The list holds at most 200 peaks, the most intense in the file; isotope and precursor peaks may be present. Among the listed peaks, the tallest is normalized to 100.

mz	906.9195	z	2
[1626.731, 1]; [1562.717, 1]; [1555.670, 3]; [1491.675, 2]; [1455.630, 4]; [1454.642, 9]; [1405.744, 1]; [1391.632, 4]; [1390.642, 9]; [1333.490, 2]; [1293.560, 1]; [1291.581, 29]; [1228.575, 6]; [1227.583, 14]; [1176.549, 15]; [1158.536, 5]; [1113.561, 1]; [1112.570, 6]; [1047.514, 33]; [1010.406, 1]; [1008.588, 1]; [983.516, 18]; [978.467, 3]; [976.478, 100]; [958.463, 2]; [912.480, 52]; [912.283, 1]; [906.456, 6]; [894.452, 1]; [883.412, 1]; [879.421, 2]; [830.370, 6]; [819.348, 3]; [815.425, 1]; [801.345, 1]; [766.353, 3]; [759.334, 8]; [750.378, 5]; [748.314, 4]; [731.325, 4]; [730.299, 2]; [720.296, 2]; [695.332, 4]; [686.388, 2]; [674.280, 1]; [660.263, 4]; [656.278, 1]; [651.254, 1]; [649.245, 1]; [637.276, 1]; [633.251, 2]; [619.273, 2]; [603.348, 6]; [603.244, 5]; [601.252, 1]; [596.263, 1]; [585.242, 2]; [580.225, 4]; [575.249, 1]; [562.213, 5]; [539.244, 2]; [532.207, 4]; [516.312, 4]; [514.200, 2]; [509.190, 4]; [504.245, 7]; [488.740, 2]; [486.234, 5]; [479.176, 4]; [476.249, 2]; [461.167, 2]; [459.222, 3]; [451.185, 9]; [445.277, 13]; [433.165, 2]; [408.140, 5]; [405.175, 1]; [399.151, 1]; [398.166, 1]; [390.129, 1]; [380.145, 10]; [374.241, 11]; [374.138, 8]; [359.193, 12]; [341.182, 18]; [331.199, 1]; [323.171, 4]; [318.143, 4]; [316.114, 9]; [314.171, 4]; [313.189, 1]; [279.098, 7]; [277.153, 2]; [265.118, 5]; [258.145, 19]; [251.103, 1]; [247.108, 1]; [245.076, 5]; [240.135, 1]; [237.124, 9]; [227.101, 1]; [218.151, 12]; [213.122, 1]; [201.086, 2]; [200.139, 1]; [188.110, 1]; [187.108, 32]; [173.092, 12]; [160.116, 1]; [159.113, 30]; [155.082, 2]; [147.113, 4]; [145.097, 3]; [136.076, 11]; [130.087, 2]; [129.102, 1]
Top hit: SVATYDEAPEM[Oxidation]SAAGVAK - very high
Modifications: oxidation on M11 | Elemental formula: C76H121N19O30S | Theoretical neutral mass: 1811.8247 Da | Mass error: -0.2 ppm | Bond coverage: 15 of 17 | Source protein: 2,3-bisphosphoglycerate-independent phosphoglycerate mutase (BJF96_g4189, A0A2J8C680) | Residues: 373-390 | Protein's organism: Verticillium dahliae | Measured neutral mass: 1811.824 Da
Identified fragments: 129.102 -> y1-H2O+ | 130.087 -> y1-NH3+ | 136.076 -> imm(Y) | 145.097 -> internal AT-CO | 147.113 -> y1+ | 155.082 -> internal AT-H2O | 159.113 -> a2+ | 160.116 -> a2+ iso1 | 173.092 -> internal AT | 187.108 -> b2+ | 188.110 -> b2+ iso1 | 200.139 -> y2-H2O+ | 201.086 -> internal EA | 218.151 -> y2+ | 227.101 -> internal PE | 237.124 -> internal TY-CO | 240.135 -> b3-H2O+ | 245.076 -> internal DE | 247.108 -> internal TY-H2O | 251.103 -> internal YD-CO | 258.145 -> b3+ | 265.118 -> internal TY | 279.098 -> internal YD | 316.114 -> internal DEA | 331.199 -> a4+ | 341.182 -> b4-H2O+ | 359.193 -> b4+ | 374.138 -> internal PEM[Oxidation] | 374.241 -> y4+ | 380.145 -> internal TYD | 390.129 -> internal YDE-H2O | 408.140 -> internal YDE | 445.277 -> y5+ | 451.185 -> internal ATYD | 461.167 -> internal PEM[Oxidation]S | 479.176 -> internal YDEA | 488.740 -> y10++ | 504.245 -> b5-H2O+ | 509.190 -> internal TYDE | 516.312 -> y6+ | 532.207 -> internal PEM[Oxidation]SA | 603.244 -> internal PEM[Oxidation]SAA | 603.348 -> y7+ | 619.273 -> b6-H2O+ | 637.276 -> b6+ | 748.314 -> b7-H2O+ | 750.378 -> y8+ | 815.425 -> y9-CH4SO+ | 819.348 -> b8-H2O+ | 879.421 -> y9+ | 912.480 -> y10-CH4SO+ | 958.463 -> y10-H2O+ | 976.478 -> y10+ | 983.516 -> y11-CH4SO+ | 1047.514 -> y11+ | 1158.536 -> y12-H2O+ | 1176.549 -> y12+ | 1227.583 -> y13-CH4SO+ | 1291.581 -> y13+ | 1390.642 -> y14-CH4SO+ | 1454.642 -> y14+ | 1555.670 -> y15+ | 1626.731 -> y16+

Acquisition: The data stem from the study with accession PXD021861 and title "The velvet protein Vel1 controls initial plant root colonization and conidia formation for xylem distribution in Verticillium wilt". This one is from Verticillium dahliae JR2. Recorded for this sample: strain: JR2; material: mycelium; medium: potato dextrose medium; time: 72 h growth; extract: GFP-Trap affinity pull-down. Proteins were cut into peptides with trypsin. The instrument used was Q Exactive HF. These are deconvoluted peaks, so an ion of higher charge, the precursor included, can appear at its 1+ m/z.